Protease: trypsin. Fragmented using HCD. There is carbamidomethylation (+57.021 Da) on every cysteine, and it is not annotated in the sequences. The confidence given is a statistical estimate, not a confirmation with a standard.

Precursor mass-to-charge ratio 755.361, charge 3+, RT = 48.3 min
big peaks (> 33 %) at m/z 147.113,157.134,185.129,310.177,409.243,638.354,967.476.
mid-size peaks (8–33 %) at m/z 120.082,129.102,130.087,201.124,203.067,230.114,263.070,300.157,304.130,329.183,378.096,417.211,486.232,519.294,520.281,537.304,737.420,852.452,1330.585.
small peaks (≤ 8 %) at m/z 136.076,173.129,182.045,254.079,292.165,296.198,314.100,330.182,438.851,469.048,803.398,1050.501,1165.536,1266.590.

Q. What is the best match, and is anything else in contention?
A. LADSSFSLLTDM[+15.9949]DDVTQVYK - firm

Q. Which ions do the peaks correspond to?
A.
310.18 y2
638.35 y5
157.13 a2
967.48 y8
147.11 y1
185.13 b2
409.24 y3
852.45 y7
737.42 y6
129.10 y1-H2O
130.09 y1-NH3
120.08 immonium F
263.07 int(DM[+15.9949])
520.28 y4-NH3
537.30 y4
300.16 b3
230.11 int(TQ)
201.12 int(SL)
378.10 int(DM[+15.9949]D)
1330.59 y11
329.18 int(VTQ)
519.29 y4-H2O
203.07 int(DS)
173.13 int(SL-CO)
1165.54 y10-CH4SO
1266.59 y11-CH4SO
292.17 y2-H2O
803.40 b8-H2O
136.08 immonium Y

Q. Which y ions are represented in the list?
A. y1, y2, y3, y4, y5, y6, y7, y8 and y11.

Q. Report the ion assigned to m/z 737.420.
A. The m/z 737.420 peak is y6, meaning the last 6 residues (VTQVYK), charge 1+.